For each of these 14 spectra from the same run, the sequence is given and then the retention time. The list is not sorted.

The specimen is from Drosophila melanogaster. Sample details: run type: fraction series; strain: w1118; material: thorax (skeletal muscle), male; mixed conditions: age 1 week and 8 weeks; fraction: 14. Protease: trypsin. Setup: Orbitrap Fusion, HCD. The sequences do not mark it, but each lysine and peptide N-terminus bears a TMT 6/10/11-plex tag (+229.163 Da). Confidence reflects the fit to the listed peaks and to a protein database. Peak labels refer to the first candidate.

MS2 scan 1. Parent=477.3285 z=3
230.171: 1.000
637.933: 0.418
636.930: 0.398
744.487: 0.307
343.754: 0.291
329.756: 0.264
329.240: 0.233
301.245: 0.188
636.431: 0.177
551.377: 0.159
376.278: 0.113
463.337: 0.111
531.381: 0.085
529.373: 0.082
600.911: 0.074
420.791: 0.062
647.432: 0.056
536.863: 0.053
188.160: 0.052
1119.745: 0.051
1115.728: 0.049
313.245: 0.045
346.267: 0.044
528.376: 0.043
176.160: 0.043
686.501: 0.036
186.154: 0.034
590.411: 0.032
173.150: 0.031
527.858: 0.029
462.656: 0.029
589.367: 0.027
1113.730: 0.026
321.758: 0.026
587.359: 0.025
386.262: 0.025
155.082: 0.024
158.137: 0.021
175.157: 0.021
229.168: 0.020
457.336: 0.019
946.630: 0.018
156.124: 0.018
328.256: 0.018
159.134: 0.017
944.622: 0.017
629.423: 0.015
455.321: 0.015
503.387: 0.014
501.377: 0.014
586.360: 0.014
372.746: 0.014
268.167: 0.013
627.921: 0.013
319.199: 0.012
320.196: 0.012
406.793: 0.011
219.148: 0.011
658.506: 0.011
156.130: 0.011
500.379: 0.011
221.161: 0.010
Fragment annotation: {"y1": 376.278, "y3": 590.411, "y4": 647.432, "y5": 744.487, "y5^2+": 372.746, "y6^2+": 551.377, "b1": 329.240, "b2": 686.501, "b2^2+": 343.754, "b4^2+": 420.791, "b6^2+": 527.858, "y4-H2O": 629.423, "a1": 301.245, "a2": 658.506, "internal-PGI": 268.167, "cleaved tag": 230.171}
Best match: VKPGITK
Estimated confidence: very strong
Elution time: 38.2 minutes

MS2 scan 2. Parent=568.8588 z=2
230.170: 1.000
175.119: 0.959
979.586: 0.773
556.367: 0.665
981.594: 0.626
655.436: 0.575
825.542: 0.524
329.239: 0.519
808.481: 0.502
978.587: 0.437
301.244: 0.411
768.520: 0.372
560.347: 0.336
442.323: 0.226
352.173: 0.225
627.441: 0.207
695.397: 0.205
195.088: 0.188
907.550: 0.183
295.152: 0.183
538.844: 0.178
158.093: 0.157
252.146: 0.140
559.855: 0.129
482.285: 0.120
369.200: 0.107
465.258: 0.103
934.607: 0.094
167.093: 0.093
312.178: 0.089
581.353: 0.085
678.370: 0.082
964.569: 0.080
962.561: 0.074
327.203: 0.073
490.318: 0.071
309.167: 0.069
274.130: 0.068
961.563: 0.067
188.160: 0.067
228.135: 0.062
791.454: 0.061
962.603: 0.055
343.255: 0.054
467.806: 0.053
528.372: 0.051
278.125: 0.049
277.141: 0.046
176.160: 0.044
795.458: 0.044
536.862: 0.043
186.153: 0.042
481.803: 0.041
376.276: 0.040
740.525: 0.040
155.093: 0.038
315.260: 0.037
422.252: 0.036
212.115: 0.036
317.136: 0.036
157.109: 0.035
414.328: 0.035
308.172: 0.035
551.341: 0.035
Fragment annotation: {"y1": 175.119, "y2": 312.178, "y3": 369.200, "y4": 482.285, "y5": 581.353, "y6": 695.397, "y7": 808.481, "b1": 329.239, "b2": 442.323, "b3": 556.367, "b4": 655.436, "b5": 768.520, "b6": 825.542, "b7": 962.603, "b7^2+": 481.803, "y1-H2O": 157.109, "y1-NH3": 158.093, "y2-NH3": 295.152, "y3-NH3": 352.173, "y4-NH3": 465.258, "y6-NH3": 678.370, "y7-NH3": 791.454, "a1": 301.244, "a2": 414.328, "a3": 528.372, "a4": 627.441, "a5": 740.525, "a7": 934.607, "precursor-H2O^2+": 559.855, "precursor-NH3^2+": 560.347, "internal-GH-CO": 167.093, "internal-GH": 195.088, "internal-LN": 228.135, "internal-LGH": 308.172, "internal-LNV": 327.203, "cleaved tag": 230.170}
Best match: VLNVLGHR
Estimated confidence: very strong
Elution time: 49.9 minutes

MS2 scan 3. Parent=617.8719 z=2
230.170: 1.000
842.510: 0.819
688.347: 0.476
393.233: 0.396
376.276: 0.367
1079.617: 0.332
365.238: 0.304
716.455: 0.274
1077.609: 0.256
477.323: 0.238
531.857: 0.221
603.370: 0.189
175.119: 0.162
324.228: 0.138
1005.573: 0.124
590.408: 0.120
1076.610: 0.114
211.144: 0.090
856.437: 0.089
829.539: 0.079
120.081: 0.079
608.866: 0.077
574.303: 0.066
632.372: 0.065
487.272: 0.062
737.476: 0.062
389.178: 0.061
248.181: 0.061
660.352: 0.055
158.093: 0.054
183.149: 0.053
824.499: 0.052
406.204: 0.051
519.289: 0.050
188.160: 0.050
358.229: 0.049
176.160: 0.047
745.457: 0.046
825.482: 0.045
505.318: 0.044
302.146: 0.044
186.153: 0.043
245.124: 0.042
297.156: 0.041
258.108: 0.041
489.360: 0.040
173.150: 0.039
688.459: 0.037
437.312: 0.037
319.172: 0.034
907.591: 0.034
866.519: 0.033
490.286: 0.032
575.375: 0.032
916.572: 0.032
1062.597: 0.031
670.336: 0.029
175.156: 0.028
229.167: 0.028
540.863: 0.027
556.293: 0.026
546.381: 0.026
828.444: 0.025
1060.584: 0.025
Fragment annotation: {"y1": 175.119, "y3": 319.172, "y4": 406.204, "y5": 519.289, "y6": 632.372, "y7": 745.457, "y8": 842.510, "b1": 393.233, "b2": 490.286, "b3": 603.370, "b4": 716.455, "b5": 829.539, "b6": 916.572, "y1-NH3": 158.093, "y2-NH3": 245.124, "y3-NH3": 302.146, "y4-NH3": 389.178, "y8-H2O": 824.499, "y8-NH3": 825.482, "a1": 365.238, "a3": 575.375, "a4": 688.459, "precursor-H2O^2+": 608.866, "internal-PLL": 324.228, "internal-PLLI": 437.312, "cleaved tag": 230.170}
Best match: YPLLISGSR
Estimated confidence: very strong
Elution time: 70.1 minutes

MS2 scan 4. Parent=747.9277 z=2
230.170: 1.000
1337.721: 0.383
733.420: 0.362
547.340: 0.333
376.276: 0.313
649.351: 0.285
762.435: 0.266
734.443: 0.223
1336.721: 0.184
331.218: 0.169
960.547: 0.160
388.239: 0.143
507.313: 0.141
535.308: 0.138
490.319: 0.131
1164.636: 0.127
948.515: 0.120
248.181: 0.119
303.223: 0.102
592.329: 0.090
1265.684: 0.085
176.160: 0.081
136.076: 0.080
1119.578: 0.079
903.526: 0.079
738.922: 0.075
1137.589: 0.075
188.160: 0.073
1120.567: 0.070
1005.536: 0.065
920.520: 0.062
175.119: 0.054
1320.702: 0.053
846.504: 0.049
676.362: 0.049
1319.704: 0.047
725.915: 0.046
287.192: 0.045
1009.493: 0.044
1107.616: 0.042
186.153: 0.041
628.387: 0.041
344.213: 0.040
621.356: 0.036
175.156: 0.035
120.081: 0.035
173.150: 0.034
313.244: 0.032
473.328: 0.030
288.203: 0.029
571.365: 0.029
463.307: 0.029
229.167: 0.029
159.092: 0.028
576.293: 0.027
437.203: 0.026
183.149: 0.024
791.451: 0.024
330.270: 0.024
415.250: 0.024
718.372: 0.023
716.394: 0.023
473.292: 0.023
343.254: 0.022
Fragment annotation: {"y1": 376.276, "y2": 490.319, "y3": 547.340, "y4": 733.420, "y5": 846.504, "y6": 903.526, "y7": 960.547, "y8": 1107.616, "y9": 1164.636, "b1": 331.218, "b2": 388.239, "b3": 535.308, "b4": 592.329, "b5": 649.351, "b6": 762.435, "b7": 948.515, "b8": 1005.536, "b9": 1119.578, "y2-NH3": 473.292, "y4-NH3": 716.394, "a1": 303.223, "a3": 507.313, "a5": 621.356, "a6": 734.443, "a7": 920.520, "precursor-H2O^2+": 738.922, "F immonium": 120.081, "W immonium": 159.092, "cleaved tag": 230.170}
Best match: TGFGGIWGNK
Estimated confidence: very strong
Elution time: 78.4 minutes

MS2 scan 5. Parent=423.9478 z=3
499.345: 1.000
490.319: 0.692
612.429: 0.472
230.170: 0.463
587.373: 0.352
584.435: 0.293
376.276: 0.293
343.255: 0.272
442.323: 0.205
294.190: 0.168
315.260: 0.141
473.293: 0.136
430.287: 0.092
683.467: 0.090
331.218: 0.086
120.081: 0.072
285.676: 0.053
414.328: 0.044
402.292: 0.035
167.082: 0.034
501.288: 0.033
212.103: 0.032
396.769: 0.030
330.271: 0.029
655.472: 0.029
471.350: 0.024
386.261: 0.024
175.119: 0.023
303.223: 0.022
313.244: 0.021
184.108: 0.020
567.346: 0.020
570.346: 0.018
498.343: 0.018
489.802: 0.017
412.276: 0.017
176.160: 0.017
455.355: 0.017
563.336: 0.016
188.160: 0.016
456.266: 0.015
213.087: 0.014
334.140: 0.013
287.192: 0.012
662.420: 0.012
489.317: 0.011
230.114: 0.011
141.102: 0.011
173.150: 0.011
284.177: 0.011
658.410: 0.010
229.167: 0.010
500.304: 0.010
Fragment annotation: {"y1": 376.276, "y2": 490.319, "y3": 587.373, "y3^2+": 294.190, "y4": 658.410, "b1": 343.255, "b2": 442.323, "b3": 499.345, "b4": 612.429, "b5": 683.467, "y2-NH3": 473.293, "y3-NH3": 570.346, "y3-NH3^2+": 285.676, "a1": 315.260, "a2": 414.328, "a3": 471.350, "a4": 584.435, "a5": 655.472, "internal-PN-CO": 184.108, "internal-PN": 212.103, "cleaved tag": 230.170}
Best match: LVGLAPNK
Estimated confidence: very strong
Elution time: 66.3 minutes

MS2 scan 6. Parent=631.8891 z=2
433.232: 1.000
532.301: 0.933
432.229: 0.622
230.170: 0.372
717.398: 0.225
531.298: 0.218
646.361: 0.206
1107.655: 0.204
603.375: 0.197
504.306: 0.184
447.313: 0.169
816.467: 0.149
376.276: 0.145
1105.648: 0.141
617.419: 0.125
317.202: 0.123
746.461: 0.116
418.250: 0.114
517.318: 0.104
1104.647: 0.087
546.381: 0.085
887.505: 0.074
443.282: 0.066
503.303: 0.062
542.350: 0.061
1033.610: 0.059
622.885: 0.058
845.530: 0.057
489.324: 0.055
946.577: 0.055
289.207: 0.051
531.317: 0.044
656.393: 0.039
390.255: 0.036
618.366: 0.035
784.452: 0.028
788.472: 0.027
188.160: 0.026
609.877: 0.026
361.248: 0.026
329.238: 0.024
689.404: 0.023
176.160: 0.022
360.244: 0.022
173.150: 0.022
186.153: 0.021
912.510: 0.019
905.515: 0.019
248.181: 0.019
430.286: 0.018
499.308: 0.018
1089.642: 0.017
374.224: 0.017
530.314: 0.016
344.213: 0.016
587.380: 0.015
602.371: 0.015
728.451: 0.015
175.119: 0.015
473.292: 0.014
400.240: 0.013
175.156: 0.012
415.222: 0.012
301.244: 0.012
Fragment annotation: {"y1": 376.276, "y2": 447.313, "y3": 546.381, "y4": 617.419, "y5": 746.461, "y6": 845.530, "y7": 946.577, "b1": 317.202, "b2": 418.250, "b3": 517.318, "b4": 646.361, "b5": 717.398, "b6": 816.467, "b7": 887.505, "y2-NH3": 430.286, "y5-H2O": 728.451, "b2-H2O": 400.240, "b3-H2O": 499.308, "a1": 289.207, "a2": 390.255, "a3": 489.324, "a4": 618.366, "a5": 689.404, "a6": 788.472, "precursor-H2O^2+": 622.885, "cleaved tag": 230.170}
Best match: STVEAVAK
Estimated confidence: very strong
Elution time: 35.6 minutes

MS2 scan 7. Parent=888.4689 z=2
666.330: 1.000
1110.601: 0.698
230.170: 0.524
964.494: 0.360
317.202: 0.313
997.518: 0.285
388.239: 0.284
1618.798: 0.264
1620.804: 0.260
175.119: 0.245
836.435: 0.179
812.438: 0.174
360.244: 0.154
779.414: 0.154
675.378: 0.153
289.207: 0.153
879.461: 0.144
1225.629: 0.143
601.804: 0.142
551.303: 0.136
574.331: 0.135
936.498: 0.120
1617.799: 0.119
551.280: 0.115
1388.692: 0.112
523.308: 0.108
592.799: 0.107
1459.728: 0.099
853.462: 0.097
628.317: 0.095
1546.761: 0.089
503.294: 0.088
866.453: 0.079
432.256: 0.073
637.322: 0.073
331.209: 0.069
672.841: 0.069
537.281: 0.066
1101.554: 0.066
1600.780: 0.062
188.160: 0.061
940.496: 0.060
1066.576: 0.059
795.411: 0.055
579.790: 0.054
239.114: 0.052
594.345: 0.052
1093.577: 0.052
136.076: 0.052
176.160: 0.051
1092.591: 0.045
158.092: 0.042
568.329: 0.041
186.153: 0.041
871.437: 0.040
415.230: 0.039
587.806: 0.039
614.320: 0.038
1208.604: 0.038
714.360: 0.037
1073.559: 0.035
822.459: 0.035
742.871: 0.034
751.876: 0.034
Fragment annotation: {"y1": 175.119, "y3": 331.209, "y4": 432.256, "y5": 503.294, "y6": 574.331, "y7": 675.378, "y8": 812.438, "y9": 940.496, "y10": 997.518, "y11": 1110.601, "y12": 1225.629, "y13": 1388.692, "y14": 1459.728, "b1": 317.202, "b2": 388.239, "b3": 551.303, "b4": 666.330, "b5": 779.414, "b6": 836.435, "b7": 964.494, "b8": 1101.554, "b8^2+": 551.280, "b9^2+": 601.804, "b10^2+": 637.322, "b11^2+": 672.841, "b13^2+": 751.876, "y1-NH3": 158.092, "y4-NH3": 415.230, "y8-NH3": 795.411, "y11-H2O": 1092.591, "y11-NH3": 1093.577, "y12-NH3": 1208.604, "b9-H2O^2+": 592.799, "b10-H2O^2+": 628.317, "b12-H2O^2+": 714.360, "b13-H2O^2+": 742.871, "a1": 289.207, "a2": 360.244, "a3": 523.308, "a7": 936.498, "a8": 1073.559, "precursor-H2O^2+": 879.461, "internal-HT": 239.114, "Y immonium": 136.076, "cleaved tag": 230.170}
Best match: SAYDLGQHTAATGVR
Estimated confidence: very strong
Elution time: 31.7 minutes

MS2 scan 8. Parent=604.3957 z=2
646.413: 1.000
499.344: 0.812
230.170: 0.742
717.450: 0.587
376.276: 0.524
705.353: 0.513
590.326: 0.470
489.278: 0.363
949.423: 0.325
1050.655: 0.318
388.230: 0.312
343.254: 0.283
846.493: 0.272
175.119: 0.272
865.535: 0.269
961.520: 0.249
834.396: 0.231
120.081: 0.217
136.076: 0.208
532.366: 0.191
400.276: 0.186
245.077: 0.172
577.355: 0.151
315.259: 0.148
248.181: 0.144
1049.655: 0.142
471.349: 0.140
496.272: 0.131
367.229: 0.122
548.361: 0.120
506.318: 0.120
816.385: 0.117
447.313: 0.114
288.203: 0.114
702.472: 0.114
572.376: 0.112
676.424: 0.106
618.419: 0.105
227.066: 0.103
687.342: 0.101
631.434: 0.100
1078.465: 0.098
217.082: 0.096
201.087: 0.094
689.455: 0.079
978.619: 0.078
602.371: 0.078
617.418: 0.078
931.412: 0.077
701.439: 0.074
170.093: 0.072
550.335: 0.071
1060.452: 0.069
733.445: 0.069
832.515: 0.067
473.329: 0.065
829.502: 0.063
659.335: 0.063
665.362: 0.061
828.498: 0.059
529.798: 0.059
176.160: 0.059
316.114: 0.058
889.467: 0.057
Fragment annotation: {"y1": 376.276, "y3": 532.366, "y4": 631.434, "y5": 702.472, "y6": 865.535, "b1": 343.254, "b2": 506.318, "b3": 577.355, "b4": 676.424, "b5": 733.445, "b6": 832.515, "a1": 315.259, "Y immonium": 136.076, "cleaved tag": 230.170}
Best match: IYAVGVK
Estimated confidence: very strong
Elution time: 62.2 minutes

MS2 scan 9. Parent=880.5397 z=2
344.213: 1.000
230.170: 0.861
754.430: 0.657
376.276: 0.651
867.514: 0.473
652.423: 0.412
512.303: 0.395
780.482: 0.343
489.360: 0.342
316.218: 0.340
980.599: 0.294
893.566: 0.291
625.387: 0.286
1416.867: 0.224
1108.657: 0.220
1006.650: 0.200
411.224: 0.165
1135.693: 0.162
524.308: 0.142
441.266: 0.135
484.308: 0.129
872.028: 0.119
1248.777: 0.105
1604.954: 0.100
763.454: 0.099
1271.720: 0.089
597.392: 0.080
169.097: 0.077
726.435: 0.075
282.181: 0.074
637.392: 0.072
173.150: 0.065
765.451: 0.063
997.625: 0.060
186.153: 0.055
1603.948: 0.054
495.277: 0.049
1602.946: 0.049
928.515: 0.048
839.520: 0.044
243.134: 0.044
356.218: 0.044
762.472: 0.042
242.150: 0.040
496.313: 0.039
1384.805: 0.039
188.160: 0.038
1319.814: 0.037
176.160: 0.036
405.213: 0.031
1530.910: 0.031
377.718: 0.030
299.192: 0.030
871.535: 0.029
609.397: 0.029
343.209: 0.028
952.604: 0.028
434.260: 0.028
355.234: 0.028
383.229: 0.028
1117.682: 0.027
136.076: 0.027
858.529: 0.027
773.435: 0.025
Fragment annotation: {"y1": 376.276, "y2": 489.360, "y3": 652.423, "y4": 780.482, "y5": 893.566, "y6": 1006.650, "y7": 1135.693, "y8": 1248.777, "y9": 1319.814, "y10": 1416.867, "b1": 344.213, "b2": 441.266, "b3": 512.303, "b4": 625.387, "b5": 754.430, "b6": 867.514, "b7": 980.599, "b8": 1108.657, "b9": 1271.720, "b10": 1384.805, "y4-H2O": 762.472, "y4-NH3": 763.454, "y7-H2O": 1117.682, "b3-NH3": 495.277, "a1": 316.218, "a3": 484.308, "a4": 597.392, "a5": 726.435, "a6": 839.520, "a7": 952.604, "precursor-H2O^2+": 871.535, "precursor-NH3^2+": 872.028, "internal-PA": 169.097, "internal-LQ": 242.150, "internal-LE": 243.134, "internal-PAL": 282.181, "internal-LLQ": 355.234, "internal-LEL": 356.218, "internal-LQY": 405.213, "internal-PALE": 411.224, "internal-PALEL": 524.308, "internal-PALELL": 637.392, "Y immonium": 136.076, "cleaved tag": 230.170}
Best match: NPALELLQYIK
Estimated confidence: very strong
Elution time: 140.6 minutes

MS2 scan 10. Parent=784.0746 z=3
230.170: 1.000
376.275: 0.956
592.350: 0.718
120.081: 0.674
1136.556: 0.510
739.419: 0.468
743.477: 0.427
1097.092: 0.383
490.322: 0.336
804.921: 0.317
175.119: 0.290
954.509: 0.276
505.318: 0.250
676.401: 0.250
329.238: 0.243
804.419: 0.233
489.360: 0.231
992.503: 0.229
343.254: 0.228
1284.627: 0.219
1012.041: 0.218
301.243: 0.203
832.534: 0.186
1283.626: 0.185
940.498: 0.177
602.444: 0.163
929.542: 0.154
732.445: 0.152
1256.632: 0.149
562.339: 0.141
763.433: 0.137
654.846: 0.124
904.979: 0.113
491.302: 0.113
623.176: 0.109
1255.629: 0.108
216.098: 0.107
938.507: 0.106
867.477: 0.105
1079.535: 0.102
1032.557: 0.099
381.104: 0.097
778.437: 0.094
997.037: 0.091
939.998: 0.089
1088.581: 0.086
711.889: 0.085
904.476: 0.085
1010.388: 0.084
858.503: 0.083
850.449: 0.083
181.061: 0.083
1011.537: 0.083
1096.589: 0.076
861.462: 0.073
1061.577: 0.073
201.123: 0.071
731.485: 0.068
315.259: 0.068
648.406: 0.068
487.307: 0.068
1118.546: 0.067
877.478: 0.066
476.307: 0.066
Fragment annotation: {"y1": 376.275, "y2": 505.318, "y3": 592.350, "y4": 739.419, "y5": 867.477, "y6": 954.509, "b1": 343.254, "b2": 490.322, "b3": 676.401, "b4": 763.433, "b5": 877.478, "b6": 992.503, "b7": 1079.535, "b8": 1136.556, "b9": 1283.626, "y2-H2O": 487.307, "y5-NH3": 850.449, "b8-H2O": 1118.546, "a1": 315.259, "a3": 648.406, "a9": 1255.629, "internal-LS": 201.123, "internal-SQ": 216.098, "F immonium": 120.081, "cleaved tag": 230.170, "a9 isotope": 1256.632, "b9 isotope": 1284.627}
Best match: LFWSNDSGFLSQFSEK
Estimated confidence: very strong
Elution time: 132.3 minutes

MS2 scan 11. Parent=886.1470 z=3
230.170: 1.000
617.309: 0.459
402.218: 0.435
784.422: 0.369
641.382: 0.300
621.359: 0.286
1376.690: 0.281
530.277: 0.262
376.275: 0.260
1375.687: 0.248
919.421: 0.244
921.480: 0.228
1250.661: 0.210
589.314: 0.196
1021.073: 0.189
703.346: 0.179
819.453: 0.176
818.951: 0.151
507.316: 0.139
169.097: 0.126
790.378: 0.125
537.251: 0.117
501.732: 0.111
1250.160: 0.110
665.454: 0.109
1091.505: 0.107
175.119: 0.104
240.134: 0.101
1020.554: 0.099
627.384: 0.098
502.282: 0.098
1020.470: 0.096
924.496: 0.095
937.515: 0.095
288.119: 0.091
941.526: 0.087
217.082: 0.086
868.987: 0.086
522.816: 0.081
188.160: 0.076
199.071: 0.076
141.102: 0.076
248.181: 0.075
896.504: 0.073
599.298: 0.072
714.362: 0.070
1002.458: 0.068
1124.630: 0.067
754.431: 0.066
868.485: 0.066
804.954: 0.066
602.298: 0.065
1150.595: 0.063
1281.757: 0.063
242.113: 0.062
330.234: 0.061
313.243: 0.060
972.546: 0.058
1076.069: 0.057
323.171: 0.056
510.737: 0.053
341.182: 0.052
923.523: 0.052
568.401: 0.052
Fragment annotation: {"y1": 376.275, "y2": 507.316, "y3": 621.359, "y4": 784.422, "y5": 921.480, "y6": 1020.554, "y9": 1375.687, "y11^2+": 923.523, "b2": 402.218, "b3": 530.277, "b4": 617.309, "b5": 714.362, "b7": 924.496, "b8": 1281.757, "b8^2+": 641.382, "b10^2+": 754.431, "b11^2+": 818.951, "b12^2+": 868.485, "b4-H2O": 599.298, "a3": 502.282, "a4": 589.314, "a7": 896.504, "internal-PLK": 568.401, "internal-PPLK": 665.454, "cleaved tag": 230.170, "b11^2+ isotope": 819.453, "b12^2+ isotope": 868.987, "y9 isotope": 1376.690}
Best match: GDQSPPLKPEEVHYNMK
Estimated confidence: very strong
Elution time: 48.8 minutes

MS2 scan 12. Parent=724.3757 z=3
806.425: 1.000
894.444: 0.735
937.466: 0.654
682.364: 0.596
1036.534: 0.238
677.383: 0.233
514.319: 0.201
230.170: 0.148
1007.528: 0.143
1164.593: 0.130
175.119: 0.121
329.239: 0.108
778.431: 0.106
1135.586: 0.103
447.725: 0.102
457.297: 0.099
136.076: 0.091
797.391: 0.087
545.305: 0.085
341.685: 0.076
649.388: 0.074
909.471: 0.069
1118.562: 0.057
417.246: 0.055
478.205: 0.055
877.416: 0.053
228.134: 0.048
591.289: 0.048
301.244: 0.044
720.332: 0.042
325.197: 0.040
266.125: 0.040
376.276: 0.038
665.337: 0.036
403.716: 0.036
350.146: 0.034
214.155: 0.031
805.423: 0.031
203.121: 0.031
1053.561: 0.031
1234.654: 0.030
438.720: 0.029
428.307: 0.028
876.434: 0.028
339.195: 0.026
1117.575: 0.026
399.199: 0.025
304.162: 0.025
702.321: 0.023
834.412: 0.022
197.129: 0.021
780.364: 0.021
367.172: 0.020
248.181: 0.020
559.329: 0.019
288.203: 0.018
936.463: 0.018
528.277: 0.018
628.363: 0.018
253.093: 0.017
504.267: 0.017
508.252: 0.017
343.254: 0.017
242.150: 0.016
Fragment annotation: {"y1": 175.119, "y2": 304.162, "y3": 417.246, "y4": 545.305, "y5": 682.364, "y5^2+": 341.685, "y6": 797.391, "y6^2+": 399.199, "y7": 894.444, "y7^2+": 447.725, "y8": 1007.528, "y8^2+": 504.267, "y9": 1135.586, "y10": 1234.654, "b1": 329.239, "b2": 457.297, "b3": 514.319, "b4": 677.383, "b5": 806.425, "b6": 937.466, "b7": 1036.534, "b8": 1164.593, "y4-NH3": 528.277, "y5-NH3": 665.337, "y6-NH3": 780.364, "y7-H2O": 876.434, "y7-NH3": 877.416, "y7-H2O^2+": 438.720, "y9-H2O": 1117.575, "y9-NH3": 1118.562, "a1": 301.244, "a4": 649.388, "a5": 778.431, "a6": 909.471, "internal-QL-CO": 214.155, "internal-VQ": 228.134, "internal-QL": 242.150, "internal-DH": 253.093, "internal-HQ": 266.125, "internal-PDH": 350.146, "internal-PDHQ": 478.205, "internal-HQLE": 508.252, "internal-PDHQL": 591.289, "internal-PDHQLE": 720.332, "Y immonium": 136.076, "cleaved tag": 230.170}
Best match: VQGYEMVQLPDHQLER
Estimated confidence: very strong
Elution time: 65.7 minutes

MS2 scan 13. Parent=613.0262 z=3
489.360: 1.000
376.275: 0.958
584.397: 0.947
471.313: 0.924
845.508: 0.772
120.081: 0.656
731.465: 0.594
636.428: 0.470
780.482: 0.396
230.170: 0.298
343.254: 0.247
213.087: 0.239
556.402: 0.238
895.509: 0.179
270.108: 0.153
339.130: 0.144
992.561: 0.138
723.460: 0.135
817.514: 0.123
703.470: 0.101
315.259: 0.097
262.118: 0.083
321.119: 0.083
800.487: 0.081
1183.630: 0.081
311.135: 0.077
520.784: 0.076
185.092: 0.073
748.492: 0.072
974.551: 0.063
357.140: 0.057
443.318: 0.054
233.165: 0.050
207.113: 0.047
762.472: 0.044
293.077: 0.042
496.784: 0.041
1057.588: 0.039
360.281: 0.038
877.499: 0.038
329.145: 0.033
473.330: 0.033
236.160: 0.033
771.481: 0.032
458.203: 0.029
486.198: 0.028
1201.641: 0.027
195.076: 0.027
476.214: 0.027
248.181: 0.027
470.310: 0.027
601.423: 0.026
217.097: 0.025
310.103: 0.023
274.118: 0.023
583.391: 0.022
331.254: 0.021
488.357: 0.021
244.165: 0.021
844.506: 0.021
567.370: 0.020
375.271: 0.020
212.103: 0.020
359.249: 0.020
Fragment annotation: {"y1": 376.275, "y2": 489.360, "y3": 636.428, "y4": 723.460, "y5": 780.482, "y6": 895.509, "y7": 992.561, "y7^2+": 496.784, "b1": 343.254, "b2": 471.313, "b3": 584.397, "b4": 731.465, "b5": 845.508, "b7": 1057.588, "b9": 1201.641, "y1-NH3": 359.249, "y5-H2O": 762.472, "y6-H2O": 877.499, "y7-H2O": 974.551, "b3-NH3": 567.370, "b9-H2O": 1183.630, "a1": 315.259, "a2": 443.318, "a3": 556.402, "a4": 703.470, "a5": 817.514, "internal-PD-CO": 185.092, "internal-NP": 212.103, "internal-PD": 213.087, "internal-FN": 262.118, "internal-PDG": 270.108, "internal-PDGS": 357.140, "F immonium": 120.081, "cleaved tag": 230.170}
Best match: IQIFNPDGSFLK
Estimated confidence: very strong
Elution time: 115.7 minutes

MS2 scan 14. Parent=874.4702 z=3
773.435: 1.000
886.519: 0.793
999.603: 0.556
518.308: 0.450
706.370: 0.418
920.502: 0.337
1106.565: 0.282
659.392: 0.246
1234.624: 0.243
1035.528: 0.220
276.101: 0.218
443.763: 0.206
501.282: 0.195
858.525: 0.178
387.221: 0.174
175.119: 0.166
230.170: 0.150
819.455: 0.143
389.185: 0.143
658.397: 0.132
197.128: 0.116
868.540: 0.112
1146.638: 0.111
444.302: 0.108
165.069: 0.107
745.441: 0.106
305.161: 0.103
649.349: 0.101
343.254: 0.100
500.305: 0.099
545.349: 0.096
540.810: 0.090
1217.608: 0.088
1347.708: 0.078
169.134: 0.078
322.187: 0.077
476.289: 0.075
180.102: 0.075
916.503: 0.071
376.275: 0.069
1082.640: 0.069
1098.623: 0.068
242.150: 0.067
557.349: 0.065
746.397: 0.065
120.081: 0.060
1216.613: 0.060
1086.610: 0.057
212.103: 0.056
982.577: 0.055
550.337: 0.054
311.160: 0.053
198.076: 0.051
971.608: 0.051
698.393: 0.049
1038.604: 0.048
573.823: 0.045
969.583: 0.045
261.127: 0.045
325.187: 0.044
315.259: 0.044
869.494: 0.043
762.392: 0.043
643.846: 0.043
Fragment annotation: {"y1": 175.119, "y2": 322.187, "y4": 518.308, "y5": 649.349, "y6": 706.370, "y7": 819.455, "y8": 920.502, "y9": 1035.528, "y10": 1106.565, "y11": 1234.624, "y12": 1347.708, "b1": 343.254, "b2": 444.302, "b3": 545.349, "b4": 659.392, "b5": 773.435, "b6": 886.519, "b7": 999.603, "b8": 1146.638, "y2-NH3": 305.161, "y4-NH3": 501.282, "y11-H2O": 1216.613, "y11-NH3": 1217.608, "b6-NH3": 869.494, "b7-NH3": 982.577, "b8-CH4SO": 1082.640, "a1": 315.259, "a5": 745.441, "a6": 858.525, "a7": 971.608, "internal-PV-CO": 169.134, "internal-PV": 197.128, "internal-QL": 242.150, "internal-LM(ox)": 261.127, "internal-M(ox)Q": 276.101, "internal-LM(ox)Q": 389.185, "F immonium": 120.081, "cleaved tag": 230.170}
Best match: LTTNNLLM(ox)QLQADTIGMPVFR
Estimated confidence: very strong
Elution time: 141.6 minutes